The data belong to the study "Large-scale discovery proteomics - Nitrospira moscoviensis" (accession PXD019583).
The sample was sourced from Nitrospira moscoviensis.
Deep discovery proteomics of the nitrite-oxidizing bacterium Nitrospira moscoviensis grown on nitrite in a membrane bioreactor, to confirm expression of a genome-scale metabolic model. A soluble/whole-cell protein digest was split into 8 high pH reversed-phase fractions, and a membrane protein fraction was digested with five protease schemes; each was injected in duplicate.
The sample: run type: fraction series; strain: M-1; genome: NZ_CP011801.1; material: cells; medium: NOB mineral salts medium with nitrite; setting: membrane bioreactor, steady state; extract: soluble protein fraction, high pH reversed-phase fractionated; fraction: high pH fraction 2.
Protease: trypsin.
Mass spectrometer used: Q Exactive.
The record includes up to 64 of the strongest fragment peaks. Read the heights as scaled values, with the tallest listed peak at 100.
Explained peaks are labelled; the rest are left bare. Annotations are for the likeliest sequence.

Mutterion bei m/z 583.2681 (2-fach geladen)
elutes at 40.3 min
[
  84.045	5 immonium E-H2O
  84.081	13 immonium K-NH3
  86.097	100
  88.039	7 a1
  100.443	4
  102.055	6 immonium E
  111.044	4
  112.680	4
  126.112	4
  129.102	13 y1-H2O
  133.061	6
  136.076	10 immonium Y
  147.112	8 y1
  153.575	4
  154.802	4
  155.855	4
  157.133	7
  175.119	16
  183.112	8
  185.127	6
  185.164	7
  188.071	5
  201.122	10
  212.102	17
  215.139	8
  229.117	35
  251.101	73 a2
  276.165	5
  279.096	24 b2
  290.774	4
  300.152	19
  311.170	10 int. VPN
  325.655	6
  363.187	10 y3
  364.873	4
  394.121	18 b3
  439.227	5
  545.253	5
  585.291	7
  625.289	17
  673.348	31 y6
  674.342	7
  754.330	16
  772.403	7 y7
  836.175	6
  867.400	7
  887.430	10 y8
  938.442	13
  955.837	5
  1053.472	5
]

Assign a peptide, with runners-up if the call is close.
1. DYDVPNVSEK (95%)
Probably mixed in: IDALEGEYTR/2 at m/z 583.79, with y1 175.119, b2 229.117, y2 276.165, b3 300.152, y3 439.227, y5 625.289, y6 754.330